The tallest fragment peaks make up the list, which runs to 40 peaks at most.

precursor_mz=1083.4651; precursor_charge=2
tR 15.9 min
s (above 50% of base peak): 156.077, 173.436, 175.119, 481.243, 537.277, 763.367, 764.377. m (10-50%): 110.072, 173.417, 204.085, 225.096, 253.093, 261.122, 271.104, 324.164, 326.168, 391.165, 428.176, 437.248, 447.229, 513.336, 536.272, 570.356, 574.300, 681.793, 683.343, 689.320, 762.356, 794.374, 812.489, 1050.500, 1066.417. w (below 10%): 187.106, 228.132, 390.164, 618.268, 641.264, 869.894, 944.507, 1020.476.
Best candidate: HSVLHDQETGEEYC[+57.0215]PLDH
Reliability: firm
Close rivals: none close
Modifications: carbamidomethylation on C14; Precursor mass error: +1.7 ppm; Matched intensity: 35%; Bond coverage: 10 of 17; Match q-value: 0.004; Observed mass: 2164.916 Da; Cleavage: one end was not made by the enzyme
Fragment annotation: 110.072: imm H; 156.077: y1; 225.096: b2; 253.093: y2-H2O; 271.104: y2; 324.164: b3; 326.168: internal-PLD; 437.248: b4; 481.243: y4; 574.300: b5; 641.264: y5; 681.793: b12 2+; 689.320: b6

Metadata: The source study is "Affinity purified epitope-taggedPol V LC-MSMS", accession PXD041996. Origin (species): Arabidopsis thaliana. Anti-FLAG affinity purification of Pol V from T87 cells, anion exchange, filter-aided urea/IAA processing, trypsin digestion; C18 nanoLC 60 min gradient, Q Exactive data-dependent top 10 HCD. Sample details: strain: T87 cell line; material: cultured cells; genotype: stably expressing 3xFLAG-10xHis-NRPE1 and GFP; extract: anti-FLAG affinity purified Pol V complex; medium: JPL3 medium. Digestion protease: trypsin. Acquired on Q Exactive with HCD.